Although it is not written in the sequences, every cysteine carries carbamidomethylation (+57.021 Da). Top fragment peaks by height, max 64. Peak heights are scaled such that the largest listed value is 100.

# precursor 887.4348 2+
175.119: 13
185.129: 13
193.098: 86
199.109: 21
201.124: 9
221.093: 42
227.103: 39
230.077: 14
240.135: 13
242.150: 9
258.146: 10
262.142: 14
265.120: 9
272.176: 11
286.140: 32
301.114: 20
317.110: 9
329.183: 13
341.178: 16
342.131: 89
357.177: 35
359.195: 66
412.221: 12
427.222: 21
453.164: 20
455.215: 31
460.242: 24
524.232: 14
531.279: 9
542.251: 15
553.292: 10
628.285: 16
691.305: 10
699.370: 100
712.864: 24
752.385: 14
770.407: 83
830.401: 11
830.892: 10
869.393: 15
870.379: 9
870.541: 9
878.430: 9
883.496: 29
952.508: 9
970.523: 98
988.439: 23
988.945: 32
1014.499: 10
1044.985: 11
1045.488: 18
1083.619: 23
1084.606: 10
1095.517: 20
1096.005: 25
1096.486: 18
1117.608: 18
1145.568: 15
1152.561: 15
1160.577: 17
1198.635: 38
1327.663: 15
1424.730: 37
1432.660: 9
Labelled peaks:
mz,ion
262.142,y2 +DK
359.195,y3 +P
460.242,y4 +T
531.279,y5 +A
699.370,y7 +PA
770.407,y8 +A
883.496,y9 +I
970.523,y10 +S
1198.635,y12 +DI
1424.730,y14 +PE
712.864,y14^2
221.093,b2 +GY
952.508,y10-18
193.098,a2
878.430,prec-18^2
185.129,int(IA)
199.109,int(TP)
201.124,int(IS)
227.103,int(EP)
240.135,int(APA)
342.131,int(PED)
455.215,int(PEDI)
542.251,int(PEDIS)
Interpretation: GYEPEDISIAPAATPDK
Conf.: 99%
Other candidates: -
Mods: none
Molecular formula: C78H120N18O29
Precursor error: +4.6 ppm
Cleavages seen: 11 of 16
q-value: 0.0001
Measured neutral mass: 1772.855 Da

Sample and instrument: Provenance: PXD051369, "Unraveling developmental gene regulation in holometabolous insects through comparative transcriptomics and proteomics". Origin (species): Bombyx mori. Enzyme: trypsin. Note that the data were acquired on Orbitrap Exploris 480 with HCD fragmentation.